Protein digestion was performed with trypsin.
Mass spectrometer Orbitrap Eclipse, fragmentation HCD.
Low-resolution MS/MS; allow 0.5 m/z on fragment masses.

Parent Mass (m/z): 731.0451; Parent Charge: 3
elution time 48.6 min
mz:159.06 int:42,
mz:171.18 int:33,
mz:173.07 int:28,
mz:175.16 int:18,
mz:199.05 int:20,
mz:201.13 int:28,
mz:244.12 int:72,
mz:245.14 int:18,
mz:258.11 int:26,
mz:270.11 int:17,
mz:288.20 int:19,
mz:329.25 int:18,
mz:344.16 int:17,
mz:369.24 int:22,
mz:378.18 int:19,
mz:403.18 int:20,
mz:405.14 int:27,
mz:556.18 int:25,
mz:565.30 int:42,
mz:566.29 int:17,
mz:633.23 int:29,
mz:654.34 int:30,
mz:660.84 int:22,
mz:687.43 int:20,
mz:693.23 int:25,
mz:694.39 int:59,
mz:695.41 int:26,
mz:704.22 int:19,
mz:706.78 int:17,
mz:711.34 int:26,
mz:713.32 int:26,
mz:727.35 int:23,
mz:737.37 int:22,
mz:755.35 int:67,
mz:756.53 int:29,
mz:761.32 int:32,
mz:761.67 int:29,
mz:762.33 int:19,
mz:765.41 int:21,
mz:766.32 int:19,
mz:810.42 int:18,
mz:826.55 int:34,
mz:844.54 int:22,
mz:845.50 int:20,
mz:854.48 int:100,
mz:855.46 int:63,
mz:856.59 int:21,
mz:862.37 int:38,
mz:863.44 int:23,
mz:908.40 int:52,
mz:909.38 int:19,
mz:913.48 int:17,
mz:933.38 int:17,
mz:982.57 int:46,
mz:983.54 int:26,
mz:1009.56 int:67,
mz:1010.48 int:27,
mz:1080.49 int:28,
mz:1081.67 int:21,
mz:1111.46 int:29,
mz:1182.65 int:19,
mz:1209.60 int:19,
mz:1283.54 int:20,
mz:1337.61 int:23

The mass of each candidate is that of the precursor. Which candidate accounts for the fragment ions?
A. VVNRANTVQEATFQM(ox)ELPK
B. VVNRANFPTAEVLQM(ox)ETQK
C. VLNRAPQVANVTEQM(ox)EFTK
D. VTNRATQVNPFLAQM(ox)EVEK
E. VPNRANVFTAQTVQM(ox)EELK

A, i.e. VVNRANTVQEATFQM(ox)ELPK. b and y ions matched to peaks: 20 for A, 7 for B, 4 for C, 8 for D and 1 for E.

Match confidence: 0.99
Peak annotations: [(171.18, "a2"), (199.05, "b2"), (244.12, "y2"), (378.18, "b7(2+)"), (556.18, "b10(2+)"), (633.23, "y5"), (654.34, "b6"), (706.78, "b13-H2O(2+)"), (727.35, "a7"), (737.37, "b7-H2O"), (755.35, "b7"), (756.53, "b7+i"), (761.32, "y6"), (826.55, "y14(2+)"), (844.54, "b15-H2O(2+)"), (854.48, "b8"), (855.46, "b8+i"), (862.37, "y15(2+)"), (908.40, "y7"), (909.38, "y7+i"), (982.57, "b9"), (983.54, "b9+i"), (1009.56, "y8"), (1010.48, "y8+i"), (1080.49, "y9"), (1081.67, "y9+i"), (1111.46, "b10"), (1182.65, "b11"), (1209.60, "y10"), (1283.54, "b12"), (1337.61, "y11")]